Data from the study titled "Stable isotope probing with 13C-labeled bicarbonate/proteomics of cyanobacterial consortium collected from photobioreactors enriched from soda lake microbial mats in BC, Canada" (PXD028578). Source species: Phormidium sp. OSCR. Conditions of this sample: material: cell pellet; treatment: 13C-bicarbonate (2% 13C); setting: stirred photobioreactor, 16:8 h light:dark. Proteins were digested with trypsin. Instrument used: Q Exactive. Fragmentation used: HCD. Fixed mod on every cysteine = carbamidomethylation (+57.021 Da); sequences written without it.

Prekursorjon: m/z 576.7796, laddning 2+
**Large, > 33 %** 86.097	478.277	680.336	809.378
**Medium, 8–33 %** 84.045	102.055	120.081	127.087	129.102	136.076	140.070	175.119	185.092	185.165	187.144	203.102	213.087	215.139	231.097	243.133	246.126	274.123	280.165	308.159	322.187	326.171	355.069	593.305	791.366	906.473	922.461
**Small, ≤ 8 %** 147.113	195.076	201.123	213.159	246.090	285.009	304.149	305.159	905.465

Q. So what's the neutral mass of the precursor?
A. 1151.545 Da, where the mass equals 2 times (m/z − 1.00728).

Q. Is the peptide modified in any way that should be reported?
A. Negative.

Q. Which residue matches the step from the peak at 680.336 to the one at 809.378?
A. Subtraction gives 129.042, which matches the residue mass of glutamate (E) (129.043).

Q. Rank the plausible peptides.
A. ETLESDGVFR (prob. 99%)

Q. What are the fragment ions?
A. 175.12 = y1, 322.19 = y2, 478.28 = y4, 593.31 = y5, 680.34 = y6, 809.38 = y7, 922.46 = y8, 231.10 = b2, 305.16 = y2-NH3, 791.37 = y7-H2O, 213.09 = b2-H2O, 326.17 = b3-H2O, 102.06 = a1, 203.10 = a2, 187.14 = TL-CO internal, 215.14 = TL internal, 243.13 = LE internal, 84.05 = imm. E-H2O, 86.10 = imm. L/I, 120.08 = imm. F

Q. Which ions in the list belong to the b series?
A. b2.

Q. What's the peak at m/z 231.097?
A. Assignment for m/z 231.097: b2, i.e. the first 2 residues (ET), charge 1+.

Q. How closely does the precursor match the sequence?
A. The mass error is -1.1 ppm, as the calculated m/z is 576.7802.

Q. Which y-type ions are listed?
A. y1, y2, y4, y5, y6, y7 and y8.